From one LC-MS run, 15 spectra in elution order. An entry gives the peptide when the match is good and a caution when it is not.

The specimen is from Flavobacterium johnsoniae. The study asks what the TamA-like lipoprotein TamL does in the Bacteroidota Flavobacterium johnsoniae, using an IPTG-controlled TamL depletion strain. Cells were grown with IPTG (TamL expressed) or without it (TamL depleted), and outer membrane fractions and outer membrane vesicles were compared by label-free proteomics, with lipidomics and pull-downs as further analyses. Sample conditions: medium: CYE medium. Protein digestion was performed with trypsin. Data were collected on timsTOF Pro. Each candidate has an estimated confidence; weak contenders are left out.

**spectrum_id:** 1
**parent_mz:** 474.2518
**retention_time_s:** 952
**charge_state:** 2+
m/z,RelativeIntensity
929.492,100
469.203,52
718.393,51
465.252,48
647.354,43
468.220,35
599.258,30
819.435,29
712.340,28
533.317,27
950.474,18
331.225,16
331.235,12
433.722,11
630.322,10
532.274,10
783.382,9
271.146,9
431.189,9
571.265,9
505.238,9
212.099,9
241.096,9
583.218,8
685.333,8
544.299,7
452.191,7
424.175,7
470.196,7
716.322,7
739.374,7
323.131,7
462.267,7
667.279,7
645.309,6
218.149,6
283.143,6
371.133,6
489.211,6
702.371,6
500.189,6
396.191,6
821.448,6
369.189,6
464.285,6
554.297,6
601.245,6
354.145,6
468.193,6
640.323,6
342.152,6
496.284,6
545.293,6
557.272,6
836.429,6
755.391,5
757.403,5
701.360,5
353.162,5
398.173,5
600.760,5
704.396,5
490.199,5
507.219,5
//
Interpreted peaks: 212.099 [b2-H2O], 218.149 [y2], 283.143 [b3-H2O], 331.235 [y3], 398.173 [b4-NH3], 462.267 [y4], 465.252 [prec-H2O^2], 468.220 [b5-H2O], 469.203 [b5-NH3], 533.317 [y5], 599.258 [b6-H2O], 630.322 [y6-NH3], 647.354 [y6], 701.360 [y7-NH3], 712.340 [b7-H2O], 718.393 [y7], 783.382 [b8-H2O], 819.435 [y8]
Candidates:
1. QTANAMLAK (prob. 99%)
Modified residues: none; Molecular formula: C39H70N12O13S

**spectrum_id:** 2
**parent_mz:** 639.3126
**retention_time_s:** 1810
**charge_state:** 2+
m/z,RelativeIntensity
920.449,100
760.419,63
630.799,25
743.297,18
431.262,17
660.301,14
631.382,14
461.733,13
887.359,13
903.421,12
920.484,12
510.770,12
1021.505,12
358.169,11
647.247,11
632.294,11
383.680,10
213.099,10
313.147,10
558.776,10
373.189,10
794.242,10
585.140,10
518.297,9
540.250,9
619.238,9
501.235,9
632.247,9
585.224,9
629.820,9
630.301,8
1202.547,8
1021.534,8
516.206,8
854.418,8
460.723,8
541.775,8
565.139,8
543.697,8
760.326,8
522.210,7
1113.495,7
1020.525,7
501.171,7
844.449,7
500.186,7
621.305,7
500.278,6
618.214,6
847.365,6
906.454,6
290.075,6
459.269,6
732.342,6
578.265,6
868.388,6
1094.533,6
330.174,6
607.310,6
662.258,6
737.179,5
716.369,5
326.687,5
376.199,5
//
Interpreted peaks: 358.169 [b4], 431.262 [y4], 460.723 [y8^2], 500.186 [b5-H2O], 500.278 [y5-H2O], 501.171 [b5-NH3], 518.297 [y5], 558.776 [y10-NH3^2], 630.301 [prec-H2O^2], 630.799 [prec-NH3^2], 631.382 [y6], 647.247 [b6], 743.297 [b7-NH3], 760.326 [b7], 760.419 [y7], 847.365 [b8], 887.359 [b9-NH3], 903.421 [y8-NH3], 920.449 [y8], 1113.495 [b11-H2O]
Candidates:
1. SGNVC[Carbamidomethyl]ELSGINK (prob. 90%)
Modified residues: carbamidomethylation on C5; Molecular formula: C51H88N16O20S

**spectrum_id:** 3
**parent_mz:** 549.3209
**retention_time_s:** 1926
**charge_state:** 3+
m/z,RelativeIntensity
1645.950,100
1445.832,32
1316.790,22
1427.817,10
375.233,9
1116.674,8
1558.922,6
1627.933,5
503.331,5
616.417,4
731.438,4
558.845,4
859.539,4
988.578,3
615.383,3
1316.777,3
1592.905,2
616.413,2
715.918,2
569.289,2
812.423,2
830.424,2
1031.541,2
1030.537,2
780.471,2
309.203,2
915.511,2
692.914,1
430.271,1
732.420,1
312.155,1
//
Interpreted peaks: 503.331 [y4], 1427.817 [y12-H2O], 1445.832 [y12], 1558.922 [y13], 1645.950 [prec]
Candidates:
1. SLKITQETLESRIK (prob. 60%)
2. something unlisted (prob. 40%)

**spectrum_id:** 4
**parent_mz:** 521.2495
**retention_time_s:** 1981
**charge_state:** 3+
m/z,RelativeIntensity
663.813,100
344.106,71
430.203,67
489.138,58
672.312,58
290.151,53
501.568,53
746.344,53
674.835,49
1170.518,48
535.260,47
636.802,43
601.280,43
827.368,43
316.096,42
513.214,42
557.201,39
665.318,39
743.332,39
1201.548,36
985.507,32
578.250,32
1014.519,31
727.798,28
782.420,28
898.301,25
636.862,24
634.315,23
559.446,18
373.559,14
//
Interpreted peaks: 290.151 [b3], 430.203 [b5-H2O], 601.280 [y9^2], 636.802 [y10^2], 663.813 [y11-NH3^2], 672.312 [y11^2], 743.332 [y5], 1201.548 [y9]
Candidates:
1. AFAASEKNYEFER (prob. 90%)
Modified residues: none; Molecular formula: C70H100N18O23

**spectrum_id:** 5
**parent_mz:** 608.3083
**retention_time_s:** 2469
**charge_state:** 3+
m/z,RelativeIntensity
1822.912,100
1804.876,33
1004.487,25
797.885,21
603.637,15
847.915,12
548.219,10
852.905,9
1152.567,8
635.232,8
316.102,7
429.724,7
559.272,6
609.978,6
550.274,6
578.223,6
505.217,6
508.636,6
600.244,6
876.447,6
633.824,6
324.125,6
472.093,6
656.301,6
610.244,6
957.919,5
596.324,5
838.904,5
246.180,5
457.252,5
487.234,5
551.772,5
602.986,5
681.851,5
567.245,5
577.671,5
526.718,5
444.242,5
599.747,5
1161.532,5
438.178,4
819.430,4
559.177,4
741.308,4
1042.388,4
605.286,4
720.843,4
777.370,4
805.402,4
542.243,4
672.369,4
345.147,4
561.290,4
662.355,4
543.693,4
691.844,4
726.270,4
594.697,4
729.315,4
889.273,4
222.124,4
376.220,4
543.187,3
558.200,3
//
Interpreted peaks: 246.180 [y2], 444.242 [b4], 542.243 [b5-NH3], 559.272 [b5], 561.290 [y5], 672.369 [b6], 819.430 [b7], 838.904 [b15^2], 847.915 [y15^2], 1004.487 [y9], 1822.912 [prec]
Candidates:
1. KTVDDLFEGEKADEVK (prob. 90%)
Modified residues: none; Molecular formula: C79H127N19O30

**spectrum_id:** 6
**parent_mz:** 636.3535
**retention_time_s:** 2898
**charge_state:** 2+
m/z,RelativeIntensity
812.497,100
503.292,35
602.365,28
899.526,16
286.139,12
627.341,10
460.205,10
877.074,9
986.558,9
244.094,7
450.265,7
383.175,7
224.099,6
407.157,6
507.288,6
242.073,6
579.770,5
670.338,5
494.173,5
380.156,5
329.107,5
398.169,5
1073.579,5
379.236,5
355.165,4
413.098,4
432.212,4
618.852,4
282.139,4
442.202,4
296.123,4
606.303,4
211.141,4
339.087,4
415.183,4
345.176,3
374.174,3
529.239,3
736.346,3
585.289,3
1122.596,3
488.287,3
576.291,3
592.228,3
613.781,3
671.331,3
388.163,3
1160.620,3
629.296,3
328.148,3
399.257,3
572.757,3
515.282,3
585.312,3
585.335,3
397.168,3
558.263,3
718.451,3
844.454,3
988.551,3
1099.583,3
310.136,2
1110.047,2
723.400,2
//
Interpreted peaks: 286.139 [b3], 355.165 [b4-H2O], 450.265 [y8^2], 460.205 [b5], 503.292 [y4], 585.335 [y5-NH3], 602.365 [y5], 627.341 [prec-H2O^2], 670.338 [b7], 812.497 [y7], 899.526 [y8], 986.558 [y9]
Candidates:
1. LGDSSPIVSQIR (prob. 90%)
Modified residues: none; Molecular formula: C54H94N16O19

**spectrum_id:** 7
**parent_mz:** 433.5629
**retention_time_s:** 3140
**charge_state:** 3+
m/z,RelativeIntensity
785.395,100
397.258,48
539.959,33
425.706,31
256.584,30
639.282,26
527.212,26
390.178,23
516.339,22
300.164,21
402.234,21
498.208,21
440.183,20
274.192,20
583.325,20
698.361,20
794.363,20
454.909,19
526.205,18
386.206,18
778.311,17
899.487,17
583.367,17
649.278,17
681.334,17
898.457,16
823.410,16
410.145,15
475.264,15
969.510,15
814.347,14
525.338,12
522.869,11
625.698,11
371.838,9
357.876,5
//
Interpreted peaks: 397.258 [y3], 526.205 [SDWH internal], 583.325 [y4], 681.334 [y5-NH3], 698.361 [y5], 785.395 [y6], 969.510 [y8]
Candidates:
1. TVEAISDWHIK (prob. 99%)
Modified residues: none; Molecular formula: C59H91N15O18

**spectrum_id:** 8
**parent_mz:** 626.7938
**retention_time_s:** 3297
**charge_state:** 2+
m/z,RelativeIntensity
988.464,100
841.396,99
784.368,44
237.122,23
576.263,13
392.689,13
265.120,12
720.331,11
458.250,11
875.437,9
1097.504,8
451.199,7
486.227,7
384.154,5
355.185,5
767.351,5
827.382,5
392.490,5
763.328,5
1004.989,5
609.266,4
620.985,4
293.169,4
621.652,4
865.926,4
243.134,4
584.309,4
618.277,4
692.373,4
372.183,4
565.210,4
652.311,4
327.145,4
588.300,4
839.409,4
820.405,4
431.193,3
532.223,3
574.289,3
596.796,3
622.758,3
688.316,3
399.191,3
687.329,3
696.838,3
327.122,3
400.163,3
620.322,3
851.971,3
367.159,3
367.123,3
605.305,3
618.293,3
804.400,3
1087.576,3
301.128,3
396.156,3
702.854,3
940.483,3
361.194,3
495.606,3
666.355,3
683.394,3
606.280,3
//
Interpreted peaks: 237.122 [a2], 265.120 [b2], 361.194 [y2], 392.689 [y6^2], 451.199 [b4-H2O], 458.250 [y3], 486.227 [y8-NH3^2], 576.263 [y9^2], 618.277 [prec-NH3^2], 687.329 [y5], 767.351 [y6-NH3], 784.368 [y6], 841.396 [y7], 988.464 [y8]
Candidates:
1. TYFGPNDPWR (prob. 99%)
Modified residues: none; Molecular formula: C59H77N15O16

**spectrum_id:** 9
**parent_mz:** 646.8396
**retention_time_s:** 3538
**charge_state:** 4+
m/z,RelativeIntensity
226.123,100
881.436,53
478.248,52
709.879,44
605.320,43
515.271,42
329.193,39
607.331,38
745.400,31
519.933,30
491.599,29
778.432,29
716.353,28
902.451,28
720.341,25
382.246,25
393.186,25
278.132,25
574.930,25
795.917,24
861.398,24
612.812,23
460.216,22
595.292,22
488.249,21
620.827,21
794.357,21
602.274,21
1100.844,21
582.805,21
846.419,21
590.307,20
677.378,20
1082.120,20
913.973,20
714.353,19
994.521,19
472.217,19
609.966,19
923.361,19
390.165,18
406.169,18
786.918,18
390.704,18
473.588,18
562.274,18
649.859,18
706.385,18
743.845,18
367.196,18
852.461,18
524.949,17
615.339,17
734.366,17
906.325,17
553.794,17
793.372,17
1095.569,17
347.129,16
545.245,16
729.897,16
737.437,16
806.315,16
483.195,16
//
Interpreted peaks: 226.123 [b2-NH3], 473.588 [b14^3], 605.320 [y6], 615.339 [b12-H2O^2], 709.879 [b14^2], 716.353 [y7-H2O], 734.366 [y7], 745.400 [b15^2], 786.918 [b16-H2O^2], 795.917 [b16^2], 852.461 [b17^2], 881.436 [y8], 994.521 [y9], 1095.569 [y10]
Candidates:
1. NKPVIFIHGGPSGNATLFEGTTAQK (prob. 90%)
Modified residues: none; Molecular formula: C116H182N32O35

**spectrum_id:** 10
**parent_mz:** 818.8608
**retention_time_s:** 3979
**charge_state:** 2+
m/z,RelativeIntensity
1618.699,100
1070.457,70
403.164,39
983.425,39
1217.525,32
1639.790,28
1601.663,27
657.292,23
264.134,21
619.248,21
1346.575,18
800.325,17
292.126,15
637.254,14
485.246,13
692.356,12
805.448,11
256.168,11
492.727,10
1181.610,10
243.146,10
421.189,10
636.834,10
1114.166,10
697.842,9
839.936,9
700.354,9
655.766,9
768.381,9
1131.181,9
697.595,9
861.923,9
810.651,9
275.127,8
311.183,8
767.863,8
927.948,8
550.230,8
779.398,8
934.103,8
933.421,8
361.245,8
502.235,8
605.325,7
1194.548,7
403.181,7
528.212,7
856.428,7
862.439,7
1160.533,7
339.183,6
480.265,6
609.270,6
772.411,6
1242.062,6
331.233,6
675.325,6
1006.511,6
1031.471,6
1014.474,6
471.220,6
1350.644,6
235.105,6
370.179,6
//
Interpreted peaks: 264.134 [a2], 292.126 [b2], 403.164 [b3-NH3], 485.246 [y3], 550.230 [b4-NH3], 609.270 [y9^2], 637.254 [b5-NH3], 657.292 [y5], 800.325 [b6-NH3], 983.425 [y7], 1070.457 [y8], 1217.525 [y9]
Candidates:
1. QYQFSYYGDFYR (prob. 99%)
Modified residues: none; Molecular formula: C79H97N17O22

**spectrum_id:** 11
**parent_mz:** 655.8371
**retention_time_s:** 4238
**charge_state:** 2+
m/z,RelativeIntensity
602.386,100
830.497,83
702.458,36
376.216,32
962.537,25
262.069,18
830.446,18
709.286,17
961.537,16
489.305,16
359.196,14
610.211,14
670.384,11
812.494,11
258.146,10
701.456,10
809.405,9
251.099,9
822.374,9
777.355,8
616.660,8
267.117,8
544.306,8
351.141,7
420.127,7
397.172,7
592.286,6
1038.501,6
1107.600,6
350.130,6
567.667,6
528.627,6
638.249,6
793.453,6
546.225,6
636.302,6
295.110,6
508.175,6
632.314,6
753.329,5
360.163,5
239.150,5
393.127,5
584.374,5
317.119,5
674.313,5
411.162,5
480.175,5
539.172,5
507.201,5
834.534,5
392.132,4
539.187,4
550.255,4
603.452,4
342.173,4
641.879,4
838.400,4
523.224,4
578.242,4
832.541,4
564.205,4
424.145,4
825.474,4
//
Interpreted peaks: 258.146 [y2-NH3], 267.117 [YM-CO internal], 295.110 [YM internal], 350.130 [b3], 359.196 [y3-NH3], 376.216 [y3], 489.305 [y4], 523.224 [YMEV internal], 584.374 [y5-H2O], 602.386 [y5], 610.211 [b5], 701.456 [y6], 709.286 [b6], 812.494 [y7-H2O], 822.374 [b7], 830.497 [y7], 961.537 [y8]
Candidates:
1. ADYMEVLLTQK (prob. 99%)
Modified residues: none; Molecular formula: C58H95N13O19S

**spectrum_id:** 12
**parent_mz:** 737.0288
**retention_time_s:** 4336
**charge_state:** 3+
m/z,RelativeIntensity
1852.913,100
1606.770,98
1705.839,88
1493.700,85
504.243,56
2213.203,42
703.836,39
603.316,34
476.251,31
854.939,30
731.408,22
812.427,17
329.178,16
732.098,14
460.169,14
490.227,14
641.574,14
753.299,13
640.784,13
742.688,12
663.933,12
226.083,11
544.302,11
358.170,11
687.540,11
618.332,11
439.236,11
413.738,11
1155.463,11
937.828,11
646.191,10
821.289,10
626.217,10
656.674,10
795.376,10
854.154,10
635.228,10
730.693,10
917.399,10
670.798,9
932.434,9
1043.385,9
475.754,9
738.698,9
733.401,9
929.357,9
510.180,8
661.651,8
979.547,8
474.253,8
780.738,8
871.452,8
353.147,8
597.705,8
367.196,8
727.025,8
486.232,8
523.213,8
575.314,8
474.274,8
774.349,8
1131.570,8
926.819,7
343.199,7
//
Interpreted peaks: 226.083 [b3-H2O], 475.754 [y7^2], 476.251 [a5], 486.232 [b5-H2O], 504.243 [b5], 575.314 [a6], 603.316 [b6], 703.836 [y11^2], 795.376 [y13-NH3^2], 1493.700 [y12], 1606.770 [y13], 1705.839 [y14], 1852.913 [y15]
Candidates:
1. AGDLFVISPDDEHYFDIKK (prob. 90%)
Modified residues: none; Molecular formula: C102H149N23O32

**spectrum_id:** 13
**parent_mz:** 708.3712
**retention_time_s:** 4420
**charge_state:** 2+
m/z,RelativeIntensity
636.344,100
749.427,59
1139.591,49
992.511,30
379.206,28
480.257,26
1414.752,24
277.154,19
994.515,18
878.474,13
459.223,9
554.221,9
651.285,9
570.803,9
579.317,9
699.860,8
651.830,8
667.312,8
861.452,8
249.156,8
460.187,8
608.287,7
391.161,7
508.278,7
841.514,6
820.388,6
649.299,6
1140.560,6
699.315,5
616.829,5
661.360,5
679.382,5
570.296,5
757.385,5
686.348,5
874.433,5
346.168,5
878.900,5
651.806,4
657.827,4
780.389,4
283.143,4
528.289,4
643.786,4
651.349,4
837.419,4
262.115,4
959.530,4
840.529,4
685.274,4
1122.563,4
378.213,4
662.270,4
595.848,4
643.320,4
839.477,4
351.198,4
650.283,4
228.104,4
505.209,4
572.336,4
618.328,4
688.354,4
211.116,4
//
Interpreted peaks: 249.156 [a2], 277.154 [b2], 379.206 [y3], 391.161 [FNE internal], 480.257 [y4], 554.221 [YFNE internal], 570.296 [y10^2], 579.317 [y5], 618.328 [y6-H2O], 636.344 [y6], 643.320 [y11-NH3^2], 649.299 [b5-H2O], 650.283 [b5-NH3], 651.830 [y11^2], 667.312 [b5], 699.860 [prec-NH3^2], 749.427 [y7], 780.389 [b6], 820.388 [b7-NH3], 837.419 [b7], 861.452 [y8-NH3], 878.474 [y8], 992.511 [y9], 1122.563 [y10-NH3], 1139.591 [y10]
Candidates:
1. LYFNEIGVTGFR (prob. 99%)
Modified residues: none; Molecular formula: C67H98N16O18

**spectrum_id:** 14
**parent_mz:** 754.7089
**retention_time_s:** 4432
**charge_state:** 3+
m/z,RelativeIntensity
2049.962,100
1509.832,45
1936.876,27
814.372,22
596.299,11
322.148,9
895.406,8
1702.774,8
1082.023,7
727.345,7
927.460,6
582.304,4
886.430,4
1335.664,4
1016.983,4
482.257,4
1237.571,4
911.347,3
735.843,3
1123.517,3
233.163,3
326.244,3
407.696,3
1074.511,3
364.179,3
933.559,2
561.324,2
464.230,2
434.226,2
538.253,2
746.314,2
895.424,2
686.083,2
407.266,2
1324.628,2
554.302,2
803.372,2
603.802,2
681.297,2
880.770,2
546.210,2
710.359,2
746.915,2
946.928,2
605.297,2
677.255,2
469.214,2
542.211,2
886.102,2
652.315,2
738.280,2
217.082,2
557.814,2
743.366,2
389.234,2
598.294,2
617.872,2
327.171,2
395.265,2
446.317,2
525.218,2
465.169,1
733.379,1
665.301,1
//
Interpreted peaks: 326.244 [b3], 364.179 [y7^2], 407.696 [y8^2], 464.230 [y9^2], 482.257 [y4], 542.211 [PDDDV internal], 596.299 [y6], 677.255 [PHPDDD internal], 727.345 [y7], 803.372 [y15^2], 814.372 [y8], 895.406 [y17^2], 927.460 [y9], 1016.983 [y19-NH3^2], 1082.023 [y20^2], 1335.664 [b12], 1702.774 [y16], 1936.876 [y18], 2049.962 [y19]
Candidates:
1. VILFSPHPDDDVISMGGTFSK (prob. 99%)
Modified residues: none; Molecular formula: C102H156N24O32S

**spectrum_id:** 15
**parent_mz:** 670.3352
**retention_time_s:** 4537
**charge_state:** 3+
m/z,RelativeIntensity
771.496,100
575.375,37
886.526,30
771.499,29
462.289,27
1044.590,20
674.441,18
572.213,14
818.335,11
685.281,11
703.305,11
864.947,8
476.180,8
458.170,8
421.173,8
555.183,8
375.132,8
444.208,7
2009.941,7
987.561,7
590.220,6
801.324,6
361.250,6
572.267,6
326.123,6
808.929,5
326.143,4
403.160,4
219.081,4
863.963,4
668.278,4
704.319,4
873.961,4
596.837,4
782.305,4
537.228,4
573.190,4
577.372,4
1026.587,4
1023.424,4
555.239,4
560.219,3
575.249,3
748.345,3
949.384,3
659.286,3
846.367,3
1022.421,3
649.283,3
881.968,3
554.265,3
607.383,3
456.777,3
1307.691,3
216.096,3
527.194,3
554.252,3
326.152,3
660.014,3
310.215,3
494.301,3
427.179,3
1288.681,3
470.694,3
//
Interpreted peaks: 216.096 [TN internal], 219.081 [a2], 310.215 [PVI internal], 361.250 [y3], 375.132 [b3], 421.173 [DFGT internal], 444.208 [TNLD internal], 458.170 [b4-H2O], 462.289 [y4], 476.180 [b4], 572.213 [b5-H2O], 573.190 [b5-NH3], 575.375 [y5], 590.220 [b5], 674.441 [y6], 703.305 [b6], 771.499 [y7], 808.929 [y15-H2O^2], 818.335 [b7], 881.968 [y16^2], 886.526 [y8], 987.561 [y9], 1022.421 [b9], 1023.424 [b9 13C], 1026.587 [y10-H2O], 1044.590 [y10], 1288.681 [y12-H2O]
Candidates:
1. DMQTNLDFGTDPVITTLK (prob. 99%)
Modified residues: none; Molecular formula: C87H141N21O31S